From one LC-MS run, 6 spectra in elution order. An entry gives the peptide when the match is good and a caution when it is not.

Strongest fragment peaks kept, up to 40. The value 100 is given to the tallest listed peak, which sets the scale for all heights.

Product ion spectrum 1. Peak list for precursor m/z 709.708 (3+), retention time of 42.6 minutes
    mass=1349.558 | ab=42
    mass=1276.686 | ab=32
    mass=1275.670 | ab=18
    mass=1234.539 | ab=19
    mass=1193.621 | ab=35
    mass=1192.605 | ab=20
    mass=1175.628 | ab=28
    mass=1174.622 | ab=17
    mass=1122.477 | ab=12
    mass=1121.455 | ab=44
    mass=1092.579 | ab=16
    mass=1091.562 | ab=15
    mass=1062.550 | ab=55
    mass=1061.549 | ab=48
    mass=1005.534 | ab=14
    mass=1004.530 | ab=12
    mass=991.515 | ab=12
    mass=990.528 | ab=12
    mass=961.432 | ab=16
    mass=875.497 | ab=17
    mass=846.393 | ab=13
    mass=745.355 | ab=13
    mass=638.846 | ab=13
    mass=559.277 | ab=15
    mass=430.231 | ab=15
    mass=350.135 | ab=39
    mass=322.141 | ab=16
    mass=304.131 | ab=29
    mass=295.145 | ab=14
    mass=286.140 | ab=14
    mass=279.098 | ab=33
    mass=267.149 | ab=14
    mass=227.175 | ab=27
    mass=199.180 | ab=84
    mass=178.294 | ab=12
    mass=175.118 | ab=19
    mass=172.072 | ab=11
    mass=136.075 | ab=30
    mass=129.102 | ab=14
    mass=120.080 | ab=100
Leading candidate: SSFFVNGLTLGGQK[Carbamidomethyl]C[Carbamidomethyl]SVIR
Confidence: very weak, 35%
Observed mass: 2126.102 Da
Annotation: 175.118 [y1 +R]; 1004.530 [y8]; 1061.549 [y9 +G]; 1174.622 [y10 +L]; 1275.670 [y11 +T]; 322.141 [b3 +SSF]; 304.131 [b3-H2O]; 120.080 [imm F]; 1005.534 [y8 isotope]; 1062.550 [y9 isotope]

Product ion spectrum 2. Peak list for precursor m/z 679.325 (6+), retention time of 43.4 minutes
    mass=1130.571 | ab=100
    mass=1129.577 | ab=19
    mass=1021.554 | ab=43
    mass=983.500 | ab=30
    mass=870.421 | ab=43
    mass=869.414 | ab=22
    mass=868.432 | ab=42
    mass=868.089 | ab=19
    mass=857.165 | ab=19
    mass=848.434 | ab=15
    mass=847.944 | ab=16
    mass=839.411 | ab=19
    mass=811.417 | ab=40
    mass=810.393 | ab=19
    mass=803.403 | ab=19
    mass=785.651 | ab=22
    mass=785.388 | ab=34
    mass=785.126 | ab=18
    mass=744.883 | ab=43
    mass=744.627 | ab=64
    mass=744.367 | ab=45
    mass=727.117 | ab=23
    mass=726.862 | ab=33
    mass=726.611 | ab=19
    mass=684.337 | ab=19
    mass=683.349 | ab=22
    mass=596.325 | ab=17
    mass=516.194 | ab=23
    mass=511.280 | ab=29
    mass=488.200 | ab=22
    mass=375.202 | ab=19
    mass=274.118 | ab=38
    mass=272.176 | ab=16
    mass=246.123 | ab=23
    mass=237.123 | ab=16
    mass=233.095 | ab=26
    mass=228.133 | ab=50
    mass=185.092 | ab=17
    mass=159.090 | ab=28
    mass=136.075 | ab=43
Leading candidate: EMSWIADTYASTIGHYDINAHAC[Carbamidomethyl]VTGK[Carbamidomethyl]PISQGGIHGR
Confidence: very weak, 35%
Observed mass: 4069.906 Da
Annotation: 596.325 [y6]; 811.417 [y8 +SQ]; 1021.554 [y10 +PI]; 511.280 [y10++]; 847.944 [y16++]; 803.403 [y22+++]; 868.089 [y24+++ +GH]; 516.194 [b4-H2O]; 233.095 [a2]; 228.133 [internal GGI]; 136.075 [imm Y]; 159.090 [imm W]

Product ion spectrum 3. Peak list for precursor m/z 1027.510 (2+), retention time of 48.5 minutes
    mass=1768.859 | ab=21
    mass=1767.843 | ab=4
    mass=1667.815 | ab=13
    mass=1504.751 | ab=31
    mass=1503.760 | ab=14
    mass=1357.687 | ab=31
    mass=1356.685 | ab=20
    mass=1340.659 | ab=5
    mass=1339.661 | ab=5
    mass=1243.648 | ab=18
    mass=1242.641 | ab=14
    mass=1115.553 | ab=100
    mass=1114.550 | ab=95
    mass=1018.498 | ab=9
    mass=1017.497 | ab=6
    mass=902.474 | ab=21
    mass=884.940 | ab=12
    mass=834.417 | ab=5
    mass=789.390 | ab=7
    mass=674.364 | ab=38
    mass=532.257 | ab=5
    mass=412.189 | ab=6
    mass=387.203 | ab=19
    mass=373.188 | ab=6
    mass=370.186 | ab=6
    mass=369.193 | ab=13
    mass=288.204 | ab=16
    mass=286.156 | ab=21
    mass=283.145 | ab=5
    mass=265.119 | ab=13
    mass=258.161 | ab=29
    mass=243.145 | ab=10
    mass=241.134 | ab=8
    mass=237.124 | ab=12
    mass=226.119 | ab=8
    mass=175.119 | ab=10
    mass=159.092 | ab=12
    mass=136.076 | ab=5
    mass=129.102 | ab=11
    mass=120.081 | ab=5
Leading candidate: WVTYFN[Deamidated]KPDIDAWELR
Confidence: strong, 85%
Taxon: Mus musculus
Observed mass: 2053.005 Da
Annotation: 175.119 [y1 +R]; 288.204 [y2 +L]; 674.364 [y5 +AWE]; 789.390 [y6 +D]; 902.474 [y7 +I]; 1017.497 [y8 +D]; 1114.550 [y9 +P]; 1242.641 [y10 +K]; 1357.687 [y11 +N[Deamidated]]; 1504.751 [y12 +F]; 1667.815 [y13 +Y]; 834.417 [y13++]; 1768.859 [y14 +T]; 884.940 [y14++]; 286.156 [b2 +WV]; 387.203 [b3 +T]; 1339.661 [y11-H2O]; 1340.659 [y11-NH3]; 369.193 [b3-H2O]; 532.257 [b4-H2O]; 258.161 [a2]; 1018.498 [precursor-H2O++]; 237.124 [internal TY-CO]; 265.119 [internal TY]; 412.189 [internal TYF]; 120.081 [imm F]; 136.076 [imm Y]; 159.092 [imm W]; 1115.553 [y9 isotope]; 1243.648 [y10 isotope]

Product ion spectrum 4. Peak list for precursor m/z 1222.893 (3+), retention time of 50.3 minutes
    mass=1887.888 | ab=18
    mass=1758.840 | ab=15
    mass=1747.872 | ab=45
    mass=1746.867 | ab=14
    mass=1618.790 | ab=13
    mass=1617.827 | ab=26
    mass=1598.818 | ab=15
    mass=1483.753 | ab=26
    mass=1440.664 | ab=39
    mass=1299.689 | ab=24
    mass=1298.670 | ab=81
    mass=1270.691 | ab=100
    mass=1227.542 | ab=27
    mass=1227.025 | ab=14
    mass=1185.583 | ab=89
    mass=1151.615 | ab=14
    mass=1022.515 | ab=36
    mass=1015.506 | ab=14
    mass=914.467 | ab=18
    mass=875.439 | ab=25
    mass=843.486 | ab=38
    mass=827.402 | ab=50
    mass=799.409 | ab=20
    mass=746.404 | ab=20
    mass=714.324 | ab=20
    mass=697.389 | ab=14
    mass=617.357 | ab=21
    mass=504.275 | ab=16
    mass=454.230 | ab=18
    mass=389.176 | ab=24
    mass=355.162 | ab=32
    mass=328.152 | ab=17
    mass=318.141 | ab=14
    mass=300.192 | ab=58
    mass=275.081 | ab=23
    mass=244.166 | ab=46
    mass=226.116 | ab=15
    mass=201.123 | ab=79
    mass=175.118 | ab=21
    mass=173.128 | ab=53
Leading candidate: TVVVNC[Carbamidomethyl]NPETVSTDFDEC[Carbamidomethyl]DK[Carboxymethyl]LYFEELSLER
Confidence: very weak, 35%
Observed mass: 3665.657 Da
Annotation: 175.118 [y1 +R]; 504.275 [y4 +SLE]; 617.357 [y5 +L]; 746.404 [y6 +E]; 875.439 [y7 +E]; 1022.515 [y8 +F]; 1185.583 [y9 +Y]; 1298.670 [y10 +L]; 1227.542 [y19++]; 1440.664 [y23++]; 201.123 [b2 +TV]; 300.192 [b3 +V]; 173.128 [a2]; 275.081 [internal NC[Carbamidomethyl]]; 328.152 [internal PET]

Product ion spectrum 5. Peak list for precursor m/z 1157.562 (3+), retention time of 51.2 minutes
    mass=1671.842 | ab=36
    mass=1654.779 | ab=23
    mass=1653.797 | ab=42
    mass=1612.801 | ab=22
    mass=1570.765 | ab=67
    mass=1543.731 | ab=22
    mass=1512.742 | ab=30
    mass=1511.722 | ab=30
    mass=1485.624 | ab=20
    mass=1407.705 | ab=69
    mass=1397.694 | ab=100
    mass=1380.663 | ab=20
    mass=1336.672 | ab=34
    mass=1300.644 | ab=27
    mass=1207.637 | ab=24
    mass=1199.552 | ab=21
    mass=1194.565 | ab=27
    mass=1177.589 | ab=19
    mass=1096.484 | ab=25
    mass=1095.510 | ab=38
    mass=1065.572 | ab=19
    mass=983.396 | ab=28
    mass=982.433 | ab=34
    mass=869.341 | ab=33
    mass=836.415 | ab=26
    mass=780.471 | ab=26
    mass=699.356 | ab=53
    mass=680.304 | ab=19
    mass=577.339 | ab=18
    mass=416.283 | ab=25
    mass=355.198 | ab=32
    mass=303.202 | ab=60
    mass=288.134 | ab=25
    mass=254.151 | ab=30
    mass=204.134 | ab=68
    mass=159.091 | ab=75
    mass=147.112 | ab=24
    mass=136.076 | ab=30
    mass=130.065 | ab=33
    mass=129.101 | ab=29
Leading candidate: GTITLELLDHNEAYTWTN[Deamidated]PTC[Carbamidomethyl]C[Carbamidomethyl]VHNIIVGK
Confidence: moderate, 70%
Also possible: GTITLELLDHNEAYTWTNPTC[Carbamidomethyl]C[Carbamidomethyl]VHNIIVGK as its M+1 isotope - very weak, 20%
Taxon: Mus musculus
Observed mass: 3469.664 Da
Annotation, assuming the first: 147.112 [y1 +K]; 204.134 [y2 +G]; 303.202 [y3 +V]; 416.283 [y4 +I]; 780.471 [y7 +HNI]; 1300.644 [y11]; 1397.694 [y12 +P]; 699.356 [y12++]; 1512.742 [y13 +N[Deamidated]]; 1207.637 [b11]; 1336.672 [b12 +E]; 1407.705 [b13 +A]; 1570.765 [b14 +Y]; 1671.842 [b15 +T]; 836.415 [b15++]; 129.101 [y1-H2O]; 1380.663 [y12-NH3]; 254.151 [b3-H2O]; 355.198 [b4-H2O]; 1653.797 [b15-H2O]; 1654.779 [b15-NH3]; 288.134 [internal TW]; 136.076 [imm Y]; 159.091 [imm W]

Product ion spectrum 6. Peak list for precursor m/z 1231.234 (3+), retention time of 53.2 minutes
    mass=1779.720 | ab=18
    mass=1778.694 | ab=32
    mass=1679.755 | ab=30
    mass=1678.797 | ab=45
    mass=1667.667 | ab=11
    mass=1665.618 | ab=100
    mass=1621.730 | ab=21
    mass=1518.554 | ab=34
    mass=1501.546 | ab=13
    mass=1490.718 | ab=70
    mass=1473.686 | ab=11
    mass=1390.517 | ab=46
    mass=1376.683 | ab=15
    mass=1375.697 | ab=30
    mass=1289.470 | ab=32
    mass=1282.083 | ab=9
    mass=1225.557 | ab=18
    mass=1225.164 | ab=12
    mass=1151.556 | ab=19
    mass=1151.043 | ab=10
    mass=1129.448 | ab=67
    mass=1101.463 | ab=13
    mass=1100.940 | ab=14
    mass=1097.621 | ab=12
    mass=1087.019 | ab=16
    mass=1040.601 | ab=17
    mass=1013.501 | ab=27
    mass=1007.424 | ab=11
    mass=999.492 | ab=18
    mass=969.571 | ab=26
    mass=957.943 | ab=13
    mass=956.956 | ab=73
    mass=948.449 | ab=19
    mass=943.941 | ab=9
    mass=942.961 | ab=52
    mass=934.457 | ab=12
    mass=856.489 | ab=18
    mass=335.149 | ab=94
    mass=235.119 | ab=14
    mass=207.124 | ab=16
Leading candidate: RPYGVGLLIAGYDDMGPHIFQ[Deamidated]TC[Carbamidomethyl]PSANYFDC[Carbamidomethyl]R
Confidence: strong, 90%
Taxon: Mus musculus
Observed mass: 3690.680 Da
Annotation: 335.149 [y2 +C[Carbamidomethyl]R]; 1129.448 [y9]; 1289.470 [y10 +C[Carbamidomethyl]]; 1390.517 [y11 +T]; 1779.720 [y14 +IFQ[Deamidated]]; 1007.424 [y16++ +PH]; 1101.463 [y18++ +MG]; 856.489 [b8]; 969.571 [b9 +I]; 1040.601 [b10 +A]; 1097.621 [b11 +G]; 1375.697 [b13 +YD]; 1490.718 [b14 +D]; 1678.797 [b16 +MG]; 956.956 [b18++ +PH]; 1013.501 [b19++ +I]; 1087.019 [b20++ +F]; 1151.556 [b21++ +Q[Deamidated]]; 1282.083 [b23++ +TC[Carbamidomethyl]]; 1621.730 [b29++]; 1501.546 [y12-H2O]; 948.449 [b18-NH3++]; 1225.557 [precursor-NH3+++]

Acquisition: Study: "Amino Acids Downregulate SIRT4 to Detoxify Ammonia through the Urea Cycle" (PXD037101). This one is from Mus musculus. The study asks how amino acids regulate ammonia removal and shows that SIRT4 removes lysine carbamylation from ornithine transcarbamylase (OTC K307) to inactivate it. These two runs are carbamyl-lysine-enriched peptide analyses of mouse liver, used to screen for carbamylated proteins. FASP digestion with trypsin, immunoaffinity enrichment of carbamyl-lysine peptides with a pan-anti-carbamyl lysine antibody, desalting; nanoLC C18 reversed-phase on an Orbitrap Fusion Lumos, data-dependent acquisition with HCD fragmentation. Recorded for this sample: material: liver; extract: carbamyl-lysine peptide immunoenrichment. Proteolysis: trypsin. MS/MS on Orbitrap Fusion Lumos, fragmentation by HCD.